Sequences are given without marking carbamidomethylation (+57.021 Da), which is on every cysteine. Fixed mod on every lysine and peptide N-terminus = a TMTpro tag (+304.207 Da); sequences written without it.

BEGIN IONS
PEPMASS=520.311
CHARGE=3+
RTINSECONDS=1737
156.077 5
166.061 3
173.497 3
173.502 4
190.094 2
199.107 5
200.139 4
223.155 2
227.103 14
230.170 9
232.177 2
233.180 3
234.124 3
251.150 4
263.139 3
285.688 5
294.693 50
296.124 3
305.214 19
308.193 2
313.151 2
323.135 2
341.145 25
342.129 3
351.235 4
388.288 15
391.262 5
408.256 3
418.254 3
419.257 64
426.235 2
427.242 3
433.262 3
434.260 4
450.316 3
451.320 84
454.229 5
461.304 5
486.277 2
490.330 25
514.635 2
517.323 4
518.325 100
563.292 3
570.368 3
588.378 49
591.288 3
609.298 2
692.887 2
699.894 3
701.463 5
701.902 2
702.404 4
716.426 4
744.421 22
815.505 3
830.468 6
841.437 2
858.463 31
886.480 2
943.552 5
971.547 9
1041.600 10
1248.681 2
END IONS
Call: NVPENLHK (99%)
Molecular formula: C57[13C]14H117N15[15N]4O19
Monoisotopic mass: 1557.9124 Da
Bonds covered: 6 of 7
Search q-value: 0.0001
Residues the ladder does not order: P3-E4
Fragment matches:
518.325,b2
451.320,y1
419.257,b1
294.693,y2++
588.378,y2
858.463,b5
490.330,a2
341.145,int(PEN)
744.421,b4
305.214,intact tag
227.103,int(PE)
1041.600,y6
971.547,b6
830.468,a5
199.107,int(PE-CO)
701.463,y3
391.262,a1
454.229,int(PENL)
943.552,a6
351.235,y3++
251.150,int(LH)
716.426,a4
408.256,y4++
570.368,y2-H2O
815.505,y4
591.288,int(PENLH)
323.135,int(PEN-H2O)
514.635,precursor-NH3+++
841.437,b5-NH3
223.155,int(LH-CO)

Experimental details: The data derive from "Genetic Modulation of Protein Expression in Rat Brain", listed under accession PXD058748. Sample: Rattus norvegicus. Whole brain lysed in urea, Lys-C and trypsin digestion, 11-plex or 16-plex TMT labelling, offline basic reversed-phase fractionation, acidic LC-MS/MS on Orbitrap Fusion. Sample details: material: whole brain. The proteins underwent trypsin digestion. Instrument and fragmentation method: Orbitrap Fusion, HCD.